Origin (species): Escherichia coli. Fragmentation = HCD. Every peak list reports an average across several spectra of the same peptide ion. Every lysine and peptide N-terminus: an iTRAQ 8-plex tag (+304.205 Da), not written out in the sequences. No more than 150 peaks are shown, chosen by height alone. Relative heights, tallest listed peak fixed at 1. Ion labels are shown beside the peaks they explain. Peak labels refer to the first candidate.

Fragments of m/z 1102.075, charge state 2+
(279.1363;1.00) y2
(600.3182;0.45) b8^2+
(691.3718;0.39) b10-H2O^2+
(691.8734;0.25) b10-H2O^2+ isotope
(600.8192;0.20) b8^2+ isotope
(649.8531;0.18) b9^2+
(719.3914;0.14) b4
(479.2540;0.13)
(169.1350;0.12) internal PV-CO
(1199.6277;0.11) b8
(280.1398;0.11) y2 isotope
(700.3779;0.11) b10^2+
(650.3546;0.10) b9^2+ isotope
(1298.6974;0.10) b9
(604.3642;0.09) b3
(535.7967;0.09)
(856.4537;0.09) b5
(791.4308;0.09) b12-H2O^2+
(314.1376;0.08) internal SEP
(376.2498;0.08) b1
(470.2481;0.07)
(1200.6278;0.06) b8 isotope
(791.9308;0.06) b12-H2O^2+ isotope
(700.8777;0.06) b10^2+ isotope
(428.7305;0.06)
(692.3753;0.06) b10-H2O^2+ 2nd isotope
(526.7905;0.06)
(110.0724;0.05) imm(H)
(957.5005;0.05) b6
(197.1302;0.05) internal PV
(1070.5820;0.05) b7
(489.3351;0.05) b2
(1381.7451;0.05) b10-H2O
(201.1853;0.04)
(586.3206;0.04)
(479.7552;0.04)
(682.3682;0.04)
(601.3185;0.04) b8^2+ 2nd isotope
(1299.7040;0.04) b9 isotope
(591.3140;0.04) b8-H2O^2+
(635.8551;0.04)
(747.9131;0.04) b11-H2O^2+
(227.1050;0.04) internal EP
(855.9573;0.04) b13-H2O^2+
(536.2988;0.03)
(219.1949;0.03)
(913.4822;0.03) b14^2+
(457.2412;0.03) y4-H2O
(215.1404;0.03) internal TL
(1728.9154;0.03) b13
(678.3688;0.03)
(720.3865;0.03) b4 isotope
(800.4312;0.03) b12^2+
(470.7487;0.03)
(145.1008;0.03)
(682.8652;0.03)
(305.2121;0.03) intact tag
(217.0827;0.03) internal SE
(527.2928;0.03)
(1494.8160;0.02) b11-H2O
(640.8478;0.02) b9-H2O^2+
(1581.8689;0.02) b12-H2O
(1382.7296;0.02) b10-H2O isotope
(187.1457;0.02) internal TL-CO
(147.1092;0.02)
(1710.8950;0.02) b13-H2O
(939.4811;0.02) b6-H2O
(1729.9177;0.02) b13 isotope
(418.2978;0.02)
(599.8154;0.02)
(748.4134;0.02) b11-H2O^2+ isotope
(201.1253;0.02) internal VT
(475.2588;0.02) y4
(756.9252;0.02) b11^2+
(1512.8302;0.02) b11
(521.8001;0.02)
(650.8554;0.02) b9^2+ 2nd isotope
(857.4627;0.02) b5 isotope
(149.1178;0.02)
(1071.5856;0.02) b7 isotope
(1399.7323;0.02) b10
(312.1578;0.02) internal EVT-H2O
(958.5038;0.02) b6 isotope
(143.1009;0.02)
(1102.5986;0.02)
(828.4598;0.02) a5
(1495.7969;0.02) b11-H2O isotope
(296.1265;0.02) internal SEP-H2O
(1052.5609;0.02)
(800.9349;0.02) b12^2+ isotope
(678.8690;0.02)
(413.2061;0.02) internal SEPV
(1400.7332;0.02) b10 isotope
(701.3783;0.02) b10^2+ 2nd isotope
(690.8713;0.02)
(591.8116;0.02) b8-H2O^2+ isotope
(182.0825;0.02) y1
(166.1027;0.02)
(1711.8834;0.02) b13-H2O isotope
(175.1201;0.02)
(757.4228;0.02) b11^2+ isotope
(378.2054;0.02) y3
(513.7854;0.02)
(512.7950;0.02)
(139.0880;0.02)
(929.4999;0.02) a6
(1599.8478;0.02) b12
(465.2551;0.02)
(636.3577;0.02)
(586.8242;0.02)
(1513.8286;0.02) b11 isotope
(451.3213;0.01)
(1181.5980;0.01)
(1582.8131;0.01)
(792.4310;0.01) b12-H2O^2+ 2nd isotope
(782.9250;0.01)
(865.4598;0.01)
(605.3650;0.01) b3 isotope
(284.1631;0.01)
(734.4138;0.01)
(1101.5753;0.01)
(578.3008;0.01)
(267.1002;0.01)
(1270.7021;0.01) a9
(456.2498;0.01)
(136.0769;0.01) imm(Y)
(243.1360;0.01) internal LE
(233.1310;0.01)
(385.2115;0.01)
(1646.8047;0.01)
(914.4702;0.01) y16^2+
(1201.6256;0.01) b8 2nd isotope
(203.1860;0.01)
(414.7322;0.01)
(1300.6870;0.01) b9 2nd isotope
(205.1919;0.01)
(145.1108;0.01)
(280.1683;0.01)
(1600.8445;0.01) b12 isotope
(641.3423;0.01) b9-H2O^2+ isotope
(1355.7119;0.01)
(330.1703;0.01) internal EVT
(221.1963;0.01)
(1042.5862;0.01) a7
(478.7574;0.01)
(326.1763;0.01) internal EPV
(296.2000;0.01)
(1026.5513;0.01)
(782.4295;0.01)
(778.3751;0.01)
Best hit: AIDDHTLEVTLSEPVPY (0.99)
Modified residues: only the fixed ones; Molecular formula: C92[13C]7H155N22[15N]O33; Bonds covered: 16 of 16; Residues the ladder does not order: none